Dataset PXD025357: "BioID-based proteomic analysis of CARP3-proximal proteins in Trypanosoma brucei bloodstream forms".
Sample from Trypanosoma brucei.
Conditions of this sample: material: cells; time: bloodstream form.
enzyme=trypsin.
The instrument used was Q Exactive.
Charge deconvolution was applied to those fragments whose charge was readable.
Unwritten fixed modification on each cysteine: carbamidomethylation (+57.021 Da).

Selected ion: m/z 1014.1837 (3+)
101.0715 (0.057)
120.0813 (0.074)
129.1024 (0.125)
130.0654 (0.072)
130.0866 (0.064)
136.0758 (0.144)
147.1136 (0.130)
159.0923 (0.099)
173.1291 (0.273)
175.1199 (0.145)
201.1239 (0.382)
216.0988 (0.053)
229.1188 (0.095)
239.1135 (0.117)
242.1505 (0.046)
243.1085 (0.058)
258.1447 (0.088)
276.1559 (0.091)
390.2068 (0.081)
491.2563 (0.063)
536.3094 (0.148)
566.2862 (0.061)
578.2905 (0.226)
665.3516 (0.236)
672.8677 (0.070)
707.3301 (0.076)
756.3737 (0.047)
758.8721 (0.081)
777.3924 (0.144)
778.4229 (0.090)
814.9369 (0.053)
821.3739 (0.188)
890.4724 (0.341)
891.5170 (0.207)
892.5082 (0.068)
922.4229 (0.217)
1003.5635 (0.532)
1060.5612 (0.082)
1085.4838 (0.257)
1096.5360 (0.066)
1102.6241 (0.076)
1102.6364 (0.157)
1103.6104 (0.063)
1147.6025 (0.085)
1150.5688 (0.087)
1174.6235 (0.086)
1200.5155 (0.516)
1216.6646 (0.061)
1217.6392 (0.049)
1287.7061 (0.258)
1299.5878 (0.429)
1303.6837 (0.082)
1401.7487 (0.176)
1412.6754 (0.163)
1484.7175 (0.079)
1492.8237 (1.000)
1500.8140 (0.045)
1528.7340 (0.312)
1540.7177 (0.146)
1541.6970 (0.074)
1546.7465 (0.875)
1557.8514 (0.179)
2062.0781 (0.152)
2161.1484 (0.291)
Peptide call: HTPELAQLIVNAGGVGALVDYTNESTGSAR
Estimated confidence: firm
Could also be: none in contention
Theoretical neutral mass: 3039.5261 Da; Error: +1.0 ppm; Share of listed intensity explained: 45%; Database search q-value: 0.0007; From protein: Sperm-associated antigen 6 (TB927.1.2670, Q4GYV5)
Fragment matches: 175.1199 = y1 | 390.2068 = y4 | 491.2563 = y5 | 707.3301 = y7 | 821.3739 = y8 | 922.4229 = y9 | 1085.4838 = y10 | 1200.5155 = y11 | 1299.5878 = y12 | 1412.6754 = y13 | 1540.7177 = y15 | 239.1135 = b2 | 578.2905 = b5 | 777.3924 = b7 | 890.4724 = b8 | 1003.5635 = b9 | 1102.6241 = b10 | 1216.6646 = b11 | 1287.7061 = b12 | 672.8677 = b13++ | 1401.7487 = b14 | 1500.8140 = b15 | 1557.8514 = b16 | 814.9369 = b17++ | 216.0988 = internal-TN | 242.1505 = internal-QL | 243.1085 = internal-NAG | 101.0715 = Q immonium | 136.0758 = Y immonium